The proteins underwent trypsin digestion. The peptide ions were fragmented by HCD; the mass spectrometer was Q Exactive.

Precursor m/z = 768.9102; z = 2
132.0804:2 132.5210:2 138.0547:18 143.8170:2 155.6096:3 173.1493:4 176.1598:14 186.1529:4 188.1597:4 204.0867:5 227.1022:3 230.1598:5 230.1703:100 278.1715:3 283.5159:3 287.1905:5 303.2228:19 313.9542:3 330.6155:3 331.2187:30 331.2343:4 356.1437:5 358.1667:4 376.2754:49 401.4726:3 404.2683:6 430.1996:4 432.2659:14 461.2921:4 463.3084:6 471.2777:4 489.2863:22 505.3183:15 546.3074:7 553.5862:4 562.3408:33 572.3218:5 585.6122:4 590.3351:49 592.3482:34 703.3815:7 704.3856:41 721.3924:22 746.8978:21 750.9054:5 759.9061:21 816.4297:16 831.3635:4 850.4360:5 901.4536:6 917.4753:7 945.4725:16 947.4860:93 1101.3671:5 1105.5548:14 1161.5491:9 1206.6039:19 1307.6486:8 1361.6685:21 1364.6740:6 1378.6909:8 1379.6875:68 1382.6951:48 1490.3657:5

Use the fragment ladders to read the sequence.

The precursor at m/z 768.9102, charge 2+, has a neutral mass of 1535.806 Da.

y ions: C-terminus first, starting mass water plus a proton (19.018):
y1 376.2754: +357.2576 = K(+229.16)
y2 505.3183: +129.0429 = E
y3 592.3482: +87.0299 = S
y4 721.3924: +129.0442 = E
y5 850.4360: +129.0436 = E
y6 947.4860: +97.0500 = P
y8 1105.5548: +158.0688 = a gap that may be A + S, or G + T (this step gives no order)
y9 1206.6039: +101.0491 = T
Spacing between the final y ion and MH+: 330.21 = T with the terminal +229.16

b series | from N-terminus | start H+ (1.007):
b1 331.2187: +330.2114 = T with the terminal +229.16
b2 432.2659: +101.0472 = T
b3 489.2863: +57.0204 = G
b4 590.3351: +101.0488 = T
b6 816.4297: +226.0946 = a gap that may be E + P (this step gives no order)
b7 945.4725: +129.0428 = E
b9 1161.5491: +216.0766 = a gap that may be D + T, or E + S (this step gives no order)
From the final b ion to the full peptide (MH+, water subtracted): 357.25 = K(+229.16)

Match = [TMT6plex]-TTGTPEESEK[TMT6plex], mass (calc.) = 1535.808 Da.

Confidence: confident, 99%
Peaks accounted for:
ion	m/z
internal PE	227.1022
cleaved tag	230.1703
a1	303.2228
b1	331.2187
internal PEE	356.1437
y1	376.2754
a2	404.2683
b2	432.2659
a3	461.2921
b3-H2O	471.2777
b3	489.2863
y2	505.3183
a4	562.3408
b4-H2O	572.3218
b4	590.3351
y3	592.3482
y4-H2O	703.3815
y4	721.3924
precursor-H2O++	759.9061
b6	816.4297
y5	850.4360
a7	917.4753
b7	945.4725
y6	947.4860
y8	1105.5548
b9	1161.5491
y9	1206.6039